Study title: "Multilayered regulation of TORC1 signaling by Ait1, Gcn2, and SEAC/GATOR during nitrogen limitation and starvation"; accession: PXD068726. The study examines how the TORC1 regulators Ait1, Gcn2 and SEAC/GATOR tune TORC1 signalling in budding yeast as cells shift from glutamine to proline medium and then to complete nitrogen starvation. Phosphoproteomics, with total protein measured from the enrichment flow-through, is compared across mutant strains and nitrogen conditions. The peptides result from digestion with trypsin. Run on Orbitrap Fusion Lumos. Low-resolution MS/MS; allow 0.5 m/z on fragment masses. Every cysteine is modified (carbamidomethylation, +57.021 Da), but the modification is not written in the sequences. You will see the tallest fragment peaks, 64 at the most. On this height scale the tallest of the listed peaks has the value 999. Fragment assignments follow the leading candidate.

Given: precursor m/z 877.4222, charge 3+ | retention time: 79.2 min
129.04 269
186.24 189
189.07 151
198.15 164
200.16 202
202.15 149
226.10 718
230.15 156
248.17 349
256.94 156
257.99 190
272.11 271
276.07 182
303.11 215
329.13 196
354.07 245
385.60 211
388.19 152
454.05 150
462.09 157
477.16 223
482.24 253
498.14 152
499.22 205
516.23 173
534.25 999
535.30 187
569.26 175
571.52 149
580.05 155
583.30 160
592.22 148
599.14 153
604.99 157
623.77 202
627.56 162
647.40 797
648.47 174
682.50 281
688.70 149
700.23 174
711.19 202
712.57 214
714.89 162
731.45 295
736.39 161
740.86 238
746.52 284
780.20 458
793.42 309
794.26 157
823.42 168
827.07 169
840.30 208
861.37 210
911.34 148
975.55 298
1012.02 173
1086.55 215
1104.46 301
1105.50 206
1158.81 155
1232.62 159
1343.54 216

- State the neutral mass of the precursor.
  Neutral mass = 3 × (m/z − 1.00728) = 2629.245 Da.

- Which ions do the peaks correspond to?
  y1-H2O at 129.04; b2 at 189.07; y2-H2O at 230.15; y2 at 248.17; b3 at 303.11; y4 at 477.16; b5-H2O at 498.14; b5-NH3 at 499.22; b5 at 516.23; y5 at 534.25; y5 M+1 at 535.30; y6 at 647.40; y6 M+1 at 648.47; b7-NH3 or b13^2+ at 700.23; y7 at 746.52; y14^2+ at 793.42; y8 at 861.37; y9 at 975.55; y10-H2O at 1086.55; y10 at 1104.46; y10 M+1 at 1105.50; y11 at 1232.62

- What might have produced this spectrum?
  TSNVNSNLSQPQQQENDVIGNDTK
Conf.: 99%
Could also be: none

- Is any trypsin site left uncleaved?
  It has none.